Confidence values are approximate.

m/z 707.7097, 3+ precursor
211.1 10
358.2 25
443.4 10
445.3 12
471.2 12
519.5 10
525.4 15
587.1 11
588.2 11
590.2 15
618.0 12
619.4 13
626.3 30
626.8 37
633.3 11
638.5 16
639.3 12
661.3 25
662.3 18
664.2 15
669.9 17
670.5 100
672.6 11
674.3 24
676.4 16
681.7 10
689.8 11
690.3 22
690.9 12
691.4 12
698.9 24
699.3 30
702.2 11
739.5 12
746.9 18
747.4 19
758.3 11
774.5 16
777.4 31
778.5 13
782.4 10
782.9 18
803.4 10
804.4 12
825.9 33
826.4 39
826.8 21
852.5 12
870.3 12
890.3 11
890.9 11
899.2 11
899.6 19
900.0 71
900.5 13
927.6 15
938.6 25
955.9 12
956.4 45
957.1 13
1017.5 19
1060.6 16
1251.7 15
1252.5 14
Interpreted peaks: 590.2 y5, 661.3 y6 +A, 774.5 y7 +I, 1017.5 y9 +NE, 1251.7 y11 +PH, 626.3 y11++, 746.9 y14++ +AGL, 782.9 y15++ +A, 826.4 y16++ +S, 899.6 y17++ +F, 956.4 y18++ +L, 211.1 b2 +IP, 471.2 b4 +LF, 870.3 b9, 739.5 b8-H2O, 852.5 b9-H2O, 1252.5 y11 M+1
Possible identities:
#1 IPLFSAAGLPHNEIAAQICR: 99%
Mass error: -6.0 ppm
Explained intensity: 27%
Bonds covered: 10 of 19
Protein: Vacuolar proton pump subunit B (AB1Y20_020079, A0AB34JWJ6)
Location: 164-183
Taxon: Prymnesium parvum

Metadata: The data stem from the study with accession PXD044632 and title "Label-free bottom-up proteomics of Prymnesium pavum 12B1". Organism of origin: Prymnesium parvum. Sample details: strain: 12B1; material: lyophilized cell pellet; extract: tryptic peptides (urea/SDS lysate). The protease here was trypsin. Setup: Orbitrap Fusion, CID. Expect fragment mass errors of up to 0.5 m/z.